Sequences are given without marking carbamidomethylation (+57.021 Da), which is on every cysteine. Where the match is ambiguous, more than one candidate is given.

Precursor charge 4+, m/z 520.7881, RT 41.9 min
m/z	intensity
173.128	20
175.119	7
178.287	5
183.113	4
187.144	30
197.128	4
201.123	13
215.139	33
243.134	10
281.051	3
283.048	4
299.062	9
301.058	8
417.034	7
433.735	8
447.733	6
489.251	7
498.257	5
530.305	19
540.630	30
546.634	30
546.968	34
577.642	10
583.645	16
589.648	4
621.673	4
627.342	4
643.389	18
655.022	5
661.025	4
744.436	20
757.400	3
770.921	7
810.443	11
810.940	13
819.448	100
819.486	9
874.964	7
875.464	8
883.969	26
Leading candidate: VTLEPLERGFGHTLGNALR
Confidence in the match: very strong, 99%
Modifications: none; Chemical formula: C92H150N28O27; Calculated monoisotopic mass: 2079.1225 Da; Error: +0.4 ppm; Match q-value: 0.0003; From protein: DNA-directed RNA polymerase subunit alpha (rpoA, P0A7Z6); Organism: Escherichia coli; Measured neutral mass: 2079.123 Da; Residues the ladder does not order: L6-H12, G15-L18
Fragment annotation:
y_15 2+: 819.448
y_15 3+ 13C: 546.968
int TL: 215.139
int TL-CO: 187.144
y_15 3+: 546.634
y_16 2+: 883.969
y_7: 744.436
a_2: 173.128
y_5: 530.305
y_6: 643.389
y_15-NH3 2+: 810.940
b_2: 201.123
y_15-H2O 2+: 810.443
int LE: 243.134
y_16-H2O 2+ 13C: 875.464
y_1: 175.119
y_16-H2O 2+: 874.964
y_14 2+: 770.921
int TL-H2O: 197.128
y_16 3+: 589.648
b_2-H2O: 183.113
y_18 3+: 661.025
y_17 3+: 627.342

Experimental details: This sample is of Escherichia coli origin. Sample conditions: run type: fraction series; strain: K12; material: affinity pull-down eluate from cell lysate; genotype: SPA-tagged yacL; treatment: anti-FLAG pull-down, bait YacL; extract: sulfo-SDA crosslinked tryptic peptides, peptide size exclusion fraction; fraction: SEC fraction 08. Digestion: trypsin. Data acquired on Orbitrap Fusion Lumos.